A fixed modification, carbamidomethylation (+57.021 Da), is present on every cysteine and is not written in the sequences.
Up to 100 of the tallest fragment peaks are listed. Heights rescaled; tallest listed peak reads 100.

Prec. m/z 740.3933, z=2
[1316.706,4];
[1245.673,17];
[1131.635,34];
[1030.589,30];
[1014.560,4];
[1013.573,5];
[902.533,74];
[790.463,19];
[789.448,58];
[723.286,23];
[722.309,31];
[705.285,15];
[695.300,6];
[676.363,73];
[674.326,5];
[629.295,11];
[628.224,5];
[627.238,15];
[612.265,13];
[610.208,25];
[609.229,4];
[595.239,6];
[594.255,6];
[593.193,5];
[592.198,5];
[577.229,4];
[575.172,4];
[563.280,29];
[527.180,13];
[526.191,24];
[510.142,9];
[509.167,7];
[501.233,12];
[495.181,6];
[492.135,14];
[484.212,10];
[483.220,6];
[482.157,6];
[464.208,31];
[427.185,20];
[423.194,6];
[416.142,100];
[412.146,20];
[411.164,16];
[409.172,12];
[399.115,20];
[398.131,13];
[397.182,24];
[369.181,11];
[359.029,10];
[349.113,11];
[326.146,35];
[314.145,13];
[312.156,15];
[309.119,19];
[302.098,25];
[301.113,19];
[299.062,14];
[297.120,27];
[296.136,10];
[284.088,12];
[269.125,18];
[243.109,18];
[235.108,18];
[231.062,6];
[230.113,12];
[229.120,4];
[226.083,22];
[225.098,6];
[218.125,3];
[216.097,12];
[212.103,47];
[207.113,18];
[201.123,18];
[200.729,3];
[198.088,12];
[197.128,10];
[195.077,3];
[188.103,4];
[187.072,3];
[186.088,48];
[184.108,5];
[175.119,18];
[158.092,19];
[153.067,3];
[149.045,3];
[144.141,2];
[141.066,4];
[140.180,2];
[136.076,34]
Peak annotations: 175.119 y1, 464.208 y4, 563.280 y5, 676.363 y6, 789.448 y7, 902.533 y8, 1030.589 y9, 1131.635 y10, 1245.673 y11, 1316.706 y12, 235.108 b2, 158.092 y1-NH3, 1013.573 y9-NH3, 207.113 a2, 136.076 Y immonium
Suggested sequence: YANTQLILVSSDR
P(correct): 0.99
Other candidates: none close
Formula: C64H106N18O22
Mass error: -0.6 ppm
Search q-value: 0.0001
Residues the ladder does not order: S10-D12

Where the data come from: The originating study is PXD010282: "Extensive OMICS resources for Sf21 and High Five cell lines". The study covers Spodoptera frugiperda and Trichoplusia ni. Recorded for this sample: strain: High Five; material: cells; extract: tryptic peptides, high pH reversed-phase prefractionated; method: MaxQuant Andromeda peak list, HCD FTMS. Digestion of the proteins employed trypsin. Charge deconvolution was applied to those fragments whose charge was readable.